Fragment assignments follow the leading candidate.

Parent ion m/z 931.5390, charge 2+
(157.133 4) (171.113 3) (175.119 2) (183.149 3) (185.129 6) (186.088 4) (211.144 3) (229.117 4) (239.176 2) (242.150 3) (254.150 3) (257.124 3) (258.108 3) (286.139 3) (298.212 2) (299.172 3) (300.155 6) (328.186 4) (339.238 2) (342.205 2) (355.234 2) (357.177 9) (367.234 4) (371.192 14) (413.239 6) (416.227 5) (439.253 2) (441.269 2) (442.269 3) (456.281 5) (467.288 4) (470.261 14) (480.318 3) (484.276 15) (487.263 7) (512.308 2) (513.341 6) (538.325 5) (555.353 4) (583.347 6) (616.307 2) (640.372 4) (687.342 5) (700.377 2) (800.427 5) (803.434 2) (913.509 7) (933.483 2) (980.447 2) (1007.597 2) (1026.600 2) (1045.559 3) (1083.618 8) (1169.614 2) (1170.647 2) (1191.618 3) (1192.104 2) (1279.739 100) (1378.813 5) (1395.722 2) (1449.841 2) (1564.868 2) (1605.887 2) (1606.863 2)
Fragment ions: 175.12 is y1 +R, 416.23 is y4 +PSG, 487.26 is y5 +A, 616.31 is y6 +E, 687.34 is y7 +A, 800.43 is y8 +I, 913.51 is y9 +I, 1026.60 is y10 +I, 1083.62 is y11 +G, 1279.74 is y13 +PV, 640.37 is y13++, 1378.81 is y14 +V, 1449.84 is y15 +A, 1564.87 is y16 +D, 185.13 is b2 +AL, 298.21 is b3 +L, 413.24 is b4 +D, 484.28 is b5 +A, 583.35 is b6 +V, 157.13 is a2, 456.28 is a5, 555.35 is a6, 171.11 is internal AV, 229.12 is internal LD, 254.15 is internal PVG, 286.14 is internal DAV, 300.16 is internal LDA, 342.21 is internal LLD, 367.23 is internal AVPV, 480.32 is internal PVGII
Candidates, best first:
1. ALLDAVPVGIIIAEAPSGR	99%
Modifications: none
Formula: C84H144N22O25
Precursor error: -2.1 ppm
Intensity explained: 66%
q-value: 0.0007
Observed mass: 1861.063 Da

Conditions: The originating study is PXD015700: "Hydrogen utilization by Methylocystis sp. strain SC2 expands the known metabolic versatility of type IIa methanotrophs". Sample: Methylocystis hydrogenophila. Experimental condition: strain: SC2; material: cells. Enzyme: trypsin. Source instrument: Q Exactive.